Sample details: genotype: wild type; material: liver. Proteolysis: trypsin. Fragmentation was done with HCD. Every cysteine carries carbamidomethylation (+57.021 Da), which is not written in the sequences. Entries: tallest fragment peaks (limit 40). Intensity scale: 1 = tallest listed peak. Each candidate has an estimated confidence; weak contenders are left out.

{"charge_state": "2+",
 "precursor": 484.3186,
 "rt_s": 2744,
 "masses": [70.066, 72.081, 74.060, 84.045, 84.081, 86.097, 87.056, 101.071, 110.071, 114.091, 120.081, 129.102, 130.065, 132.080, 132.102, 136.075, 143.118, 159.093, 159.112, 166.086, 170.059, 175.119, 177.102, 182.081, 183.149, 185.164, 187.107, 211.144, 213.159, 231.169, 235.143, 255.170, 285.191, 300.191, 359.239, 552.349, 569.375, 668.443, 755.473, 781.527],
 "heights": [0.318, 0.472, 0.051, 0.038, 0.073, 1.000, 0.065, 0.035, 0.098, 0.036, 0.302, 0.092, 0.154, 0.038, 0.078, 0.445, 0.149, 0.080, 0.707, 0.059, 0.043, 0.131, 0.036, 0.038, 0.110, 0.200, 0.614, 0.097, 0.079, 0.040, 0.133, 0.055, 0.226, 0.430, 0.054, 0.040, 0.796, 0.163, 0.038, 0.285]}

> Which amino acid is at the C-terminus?
Arginine, i.e. R.

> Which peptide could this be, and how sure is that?
* SVLVPLLAR (0.99)

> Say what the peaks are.
70.066: imm(P); 72.081: imm(V); 86.097: imm(L/I); 159.112: a2; 175.119: y1; 183.149: int. PL-CO; 185.164: int. VL-CO; 187.107: b2; 211.144: int. PL; 213.159: int. VL; 285.191: y5++; 300.191: b3; 359.239: y3; 552.349: y5-NH3; 569.375: y5; 668.443: y6; 781.527: y7

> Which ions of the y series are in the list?
y1, y3, y5, y6 and y7.

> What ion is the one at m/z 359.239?
m/z: 359.239 | Ion: y3 | Description: the last 3 residues (LAR), charge 1+

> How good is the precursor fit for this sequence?
theoretical_mz=484.3186; error=0.0 ppm.

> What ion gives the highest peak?
The m/z 86.097 peak is imm(L/I), meaning the immonium ion of leucine or isoleucine.